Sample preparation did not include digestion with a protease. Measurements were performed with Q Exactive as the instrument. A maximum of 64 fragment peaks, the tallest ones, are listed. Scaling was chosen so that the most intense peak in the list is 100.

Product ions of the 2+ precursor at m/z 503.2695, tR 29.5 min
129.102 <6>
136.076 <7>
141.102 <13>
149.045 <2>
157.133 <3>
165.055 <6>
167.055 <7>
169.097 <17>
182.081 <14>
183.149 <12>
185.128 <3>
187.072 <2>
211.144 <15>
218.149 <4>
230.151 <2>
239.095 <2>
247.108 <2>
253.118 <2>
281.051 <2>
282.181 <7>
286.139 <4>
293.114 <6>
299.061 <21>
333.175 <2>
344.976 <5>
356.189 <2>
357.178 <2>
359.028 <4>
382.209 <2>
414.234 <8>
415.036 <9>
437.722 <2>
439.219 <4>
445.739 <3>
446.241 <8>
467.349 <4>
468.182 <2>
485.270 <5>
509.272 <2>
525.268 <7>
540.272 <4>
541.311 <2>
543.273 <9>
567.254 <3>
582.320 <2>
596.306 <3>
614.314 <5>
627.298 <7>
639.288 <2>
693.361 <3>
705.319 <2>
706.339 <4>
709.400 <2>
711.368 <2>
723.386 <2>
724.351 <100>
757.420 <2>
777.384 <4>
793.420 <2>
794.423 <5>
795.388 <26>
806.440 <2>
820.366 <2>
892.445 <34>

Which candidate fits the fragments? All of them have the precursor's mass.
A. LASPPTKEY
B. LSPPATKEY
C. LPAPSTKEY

Option C, LPAPSTKEY. In terms of matched b and y ions, the counts are 5 for A, 4 for B and 9 for C.

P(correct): 99%
Assignments: {"imm(Y)": 136.076, "int. PA-CO": 141.102, "int. PA": 169.097, "y1": 182.081, "a2": 183.149, "b2": 211.144, "int. TK": 230.151, "b3": 282.181, "int. PST": 286.139, "y2-H2O": 293.114, "int. APST": 357.178, "int. PSTK": 414.234, "y8-H2O^2+": 437.722, "y3": 439.219, "y4": 540.272, "int. PAPSTK": 582.320, "y5": 627.298, "y6-H2O": 706.339, "y6": 724.351, "y7-H2O": 777.384, "y7": 795.388, "b8-H2O": 806.440, "y8": 892.445}